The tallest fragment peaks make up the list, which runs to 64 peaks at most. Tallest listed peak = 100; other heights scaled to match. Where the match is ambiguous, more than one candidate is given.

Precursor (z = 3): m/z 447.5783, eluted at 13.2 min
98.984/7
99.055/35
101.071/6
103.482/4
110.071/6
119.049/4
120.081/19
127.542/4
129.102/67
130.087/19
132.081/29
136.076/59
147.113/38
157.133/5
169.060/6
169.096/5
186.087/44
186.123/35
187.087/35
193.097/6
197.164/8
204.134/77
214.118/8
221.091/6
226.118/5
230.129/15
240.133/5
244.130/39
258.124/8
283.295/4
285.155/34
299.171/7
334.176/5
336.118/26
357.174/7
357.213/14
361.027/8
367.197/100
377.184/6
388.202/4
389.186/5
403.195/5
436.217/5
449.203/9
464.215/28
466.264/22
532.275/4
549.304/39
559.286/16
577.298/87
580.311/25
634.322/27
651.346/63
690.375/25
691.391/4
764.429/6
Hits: {"KDGYLIANVYGK": "confident"}
Formula: C62H97N15O18
Monoisotopic mass: 1339.7136 Da
Intensity explained: 79%
Cleavages seen: 9 of 11
Neutral mass: 1339.713 Da
Residues the ladder does not order: K1-D2, G3-Y4
Peak annotations: y3 at 367.197 | b5 at 577.298 | y2 at 204.134 | y1-H2O at 129.102 | y6 at 651.346 | imm Y at 136.076 | internal AN at 186.087 | y10^2 at 549.304 | b2 at 244.130 | y1 at 147.113 | y2-H2O at 186.123 | internal ANV at 285.155 | b4 at 464.215 | y6-NH3 at 634.322 | internal DGY at 336.118 | b6 at 690.375 | y5 at 580.311 | y4 at 466.264 | y1-NH3 at 130.087 | b5-H2O at 559.286 | internal DGYL at 449.203 | internal NV at 214.118 | internal IAN at 299.171 | y7 at 764.429 | internal NVY at 377.184 | internal GY-CO at 193.097 | internal GY at 221.091 | b2-H2O at 226.118 | a4 at 436.217 | internal GYL at 334.176

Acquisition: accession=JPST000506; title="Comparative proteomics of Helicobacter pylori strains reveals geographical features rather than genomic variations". The sample: organism: Helicobacter pylori. Proteolysis: trypsin.